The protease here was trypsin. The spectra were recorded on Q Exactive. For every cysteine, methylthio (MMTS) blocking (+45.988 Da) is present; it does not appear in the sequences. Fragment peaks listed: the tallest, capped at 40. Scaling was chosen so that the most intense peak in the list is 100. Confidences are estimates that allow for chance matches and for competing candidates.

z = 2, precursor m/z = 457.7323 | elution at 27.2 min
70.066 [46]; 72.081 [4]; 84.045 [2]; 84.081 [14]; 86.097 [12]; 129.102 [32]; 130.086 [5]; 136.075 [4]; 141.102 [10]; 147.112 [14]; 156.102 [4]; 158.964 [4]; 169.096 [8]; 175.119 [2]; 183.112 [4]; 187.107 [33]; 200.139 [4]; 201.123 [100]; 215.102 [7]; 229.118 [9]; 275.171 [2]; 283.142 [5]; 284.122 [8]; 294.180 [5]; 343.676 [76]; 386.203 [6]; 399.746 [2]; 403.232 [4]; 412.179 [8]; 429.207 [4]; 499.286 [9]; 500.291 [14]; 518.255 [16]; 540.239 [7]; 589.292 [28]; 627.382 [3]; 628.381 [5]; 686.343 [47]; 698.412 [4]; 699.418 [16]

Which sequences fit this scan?
DIPADQQK
Conf.: firm

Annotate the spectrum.
70.066 is immonium P; 84.045 is immonium Q-17; 84.081 is immonium K-17; 86.097 is immonium L/I; 129.102 is y1-18; 130.086 is y1-17; 141.102 is internal PA-28; 147.112 is y1; 169.096 is internal PA; 201.123 is a2; 229.118 is b2; 275.171 is y2; 284.122 is internal PAD; 343.676 is y6(2+); 386.203 is y3-17; 403.232 is y3; 412.179 is internal PADQ; 518.255 is y4; 540.239 is internal PADQQ; 589.292 is y5; 686.343 is y6

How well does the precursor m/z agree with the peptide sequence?
Error in ppm: -0.5 (calculated m/z 457.7325).

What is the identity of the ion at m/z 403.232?
m/z 403.232 is identified as y3, representing the last 3 residues (QQK), charge 1+.